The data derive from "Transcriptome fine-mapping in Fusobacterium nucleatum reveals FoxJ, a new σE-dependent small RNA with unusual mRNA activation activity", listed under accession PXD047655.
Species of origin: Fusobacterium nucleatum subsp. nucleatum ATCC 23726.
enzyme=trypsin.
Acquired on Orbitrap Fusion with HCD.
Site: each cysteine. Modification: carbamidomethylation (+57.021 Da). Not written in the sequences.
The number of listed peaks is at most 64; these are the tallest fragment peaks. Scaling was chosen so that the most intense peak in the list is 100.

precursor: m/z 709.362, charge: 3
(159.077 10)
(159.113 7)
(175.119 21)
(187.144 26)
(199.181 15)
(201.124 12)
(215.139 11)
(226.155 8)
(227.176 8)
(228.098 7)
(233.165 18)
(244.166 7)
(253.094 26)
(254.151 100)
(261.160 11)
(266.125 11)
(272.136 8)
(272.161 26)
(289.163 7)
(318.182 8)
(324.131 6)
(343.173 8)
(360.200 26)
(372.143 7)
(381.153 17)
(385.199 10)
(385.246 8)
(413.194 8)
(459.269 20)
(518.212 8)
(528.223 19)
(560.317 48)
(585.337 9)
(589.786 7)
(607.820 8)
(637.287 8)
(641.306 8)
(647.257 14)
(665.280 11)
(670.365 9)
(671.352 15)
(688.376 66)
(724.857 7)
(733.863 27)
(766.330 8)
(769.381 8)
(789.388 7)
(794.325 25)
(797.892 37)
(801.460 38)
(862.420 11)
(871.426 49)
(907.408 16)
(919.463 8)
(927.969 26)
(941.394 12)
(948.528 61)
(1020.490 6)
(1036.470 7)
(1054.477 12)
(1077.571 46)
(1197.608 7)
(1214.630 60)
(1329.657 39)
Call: GTILFGAHDHEFIQTVANR (secure, 99%)
Elemental formula: C95H144N28O28 | Cleavages seen: 17 of 18 | Observed mass: 2125.064 Da | Residues the ladder does not order: G1-T2
Assignments:
* 159.077 = b2
* 175.119 = y1
* 187.144 = TI-CO internal
* 199.181 = IL-CO internal
* 201.124 = TV internal
* 215.139 = TI internal
* 227.176 = IL internal
* 233.165 = LF-CO internal
* 244.166 = a3
* 253.094 = HD internal
* 254.151 = b3-H2O
* 261.160 = LF internal
* 266.125 = GAH internal
* 272.136 = y2-NH3
* 272.161 = b3
* 289.163 = y2
* 318.182 = LFG internal
* 324.131 = AHD internal
* 343.173 = y3-NH3
* 360.200 = y3
* 381.153 = GAHD internal
* 385.246 = b4
* 413.194 = FGAH internal
* 459.269 = y4
* 560.317 = y5
* 589.786 = b11^2+
* 607.820 = y10^2+
* 670.365 = y6-H2O
* 671.352 = y6-NH3
* 688.376 = y6
* 724.857 = y12-H2O^2+
* 733.863 = y12^2+
* 769.381 = y13^2+
* 797.892 = y14^2+
* 801.460 = y7
* 862.420 = y15-H2O^2+
* 871.426 = y15^2+
* 919.463 = b17^2+
* 927.969 = y16^2+
* 948.528 = y8
* 1077.571 = y9
* 1197.608 = y10-NH3
* 1214.630 = y10
* 1329.657 = y11